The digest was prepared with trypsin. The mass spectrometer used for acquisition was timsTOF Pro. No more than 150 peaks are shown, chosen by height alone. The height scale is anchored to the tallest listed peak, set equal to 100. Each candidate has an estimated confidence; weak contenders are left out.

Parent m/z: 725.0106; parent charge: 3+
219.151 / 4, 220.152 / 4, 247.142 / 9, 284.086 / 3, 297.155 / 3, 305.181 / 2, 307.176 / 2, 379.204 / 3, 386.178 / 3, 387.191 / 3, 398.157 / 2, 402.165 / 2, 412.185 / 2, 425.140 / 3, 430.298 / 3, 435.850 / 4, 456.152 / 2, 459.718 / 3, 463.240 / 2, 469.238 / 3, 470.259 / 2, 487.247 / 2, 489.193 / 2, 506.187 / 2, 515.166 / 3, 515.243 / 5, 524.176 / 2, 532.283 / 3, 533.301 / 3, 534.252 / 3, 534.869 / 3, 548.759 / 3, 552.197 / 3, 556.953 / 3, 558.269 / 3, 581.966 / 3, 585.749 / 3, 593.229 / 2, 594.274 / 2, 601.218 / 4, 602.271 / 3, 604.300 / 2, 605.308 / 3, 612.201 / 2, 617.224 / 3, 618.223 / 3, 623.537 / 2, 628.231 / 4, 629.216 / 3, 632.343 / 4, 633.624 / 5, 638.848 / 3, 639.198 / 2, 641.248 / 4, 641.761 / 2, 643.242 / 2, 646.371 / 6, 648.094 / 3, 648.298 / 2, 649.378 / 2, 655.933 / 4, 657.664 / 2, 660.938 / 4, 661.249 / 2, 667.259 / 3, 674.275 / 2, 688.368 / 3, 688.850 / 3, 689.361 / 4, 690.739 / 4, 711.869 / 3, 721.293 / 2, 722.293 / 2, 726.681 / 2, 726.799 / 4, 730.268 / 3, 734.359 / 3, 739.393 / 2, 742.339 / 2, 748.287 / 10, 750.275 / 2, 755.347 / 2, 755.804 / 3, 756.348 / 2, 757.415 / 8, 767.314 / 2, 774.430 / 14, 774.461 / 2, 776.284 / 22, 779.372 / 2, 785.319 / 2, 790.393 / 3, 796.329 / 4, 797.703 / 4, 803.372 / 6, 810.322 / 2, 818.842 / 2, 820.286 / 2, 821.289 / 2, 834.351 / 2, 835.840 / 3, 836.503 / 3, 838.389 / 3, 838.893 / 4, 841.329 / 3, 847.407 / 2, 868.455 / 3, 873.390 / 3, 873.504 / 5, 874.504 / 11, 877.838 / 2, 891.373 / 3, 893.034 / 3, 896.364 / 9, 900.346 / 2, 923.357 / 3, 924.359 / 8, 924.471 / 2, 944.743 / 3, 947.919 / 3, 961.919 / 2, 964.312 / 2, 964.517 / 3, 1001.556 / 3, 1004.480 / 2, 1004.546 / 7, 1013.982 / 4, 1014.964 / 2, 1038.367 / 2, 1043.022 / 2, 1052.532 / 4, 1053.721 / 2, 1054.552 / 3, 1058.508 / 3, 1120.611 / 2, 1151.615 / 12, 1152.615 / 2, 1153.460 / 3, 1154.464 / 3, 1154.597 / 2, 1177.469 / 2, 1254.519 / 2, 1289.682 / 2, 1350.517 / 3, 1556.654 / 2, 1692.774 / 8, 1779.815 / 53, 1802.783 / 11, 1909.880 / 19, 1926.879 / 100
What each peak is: y(4)+ 430.298, y(6)+ +TD 646.371, y(7)+ +Q 774.430, y(8)+ +V 873.504, y(9)+ +M 1004.546, y(10)+ +F 1151.615, y(12)++ +SH 688.368, y(14)++ +DD 803.372, y(15)+ +S 1692.774, y(16)+ +S 1779.815, y(17)+ +F 1926.879, b(2)+ +FV 247.142, b(18)++ 1013.982, y(7)-NH3+ 757.415, y(7)-NH3++ 379.204, y(15)-NH3++ 838.389, y(17)-NH3+ 1909.880, y(18)-H2O++ 1004.480, b(4)-H2O+ 463.240, b(11)-H2O++ 641.761, b(13)-NH3++ 755.804, a(2)+ 219.151, internal HFMV 515.243, y(15)-NH3++ 13C 838.893, y(10)+ 13C 1152.615
Interpretation: FVFSSDDSHFMVQTDGILK (confidence 0.99)
PTMs: none; Mass error: -4.5 ppm; Explained intensity: 42%; Backbone bonds with an ion: 12 of 18; Residues the ladder does not order: F1-V2, S8-H9, T14-D15, G16-L18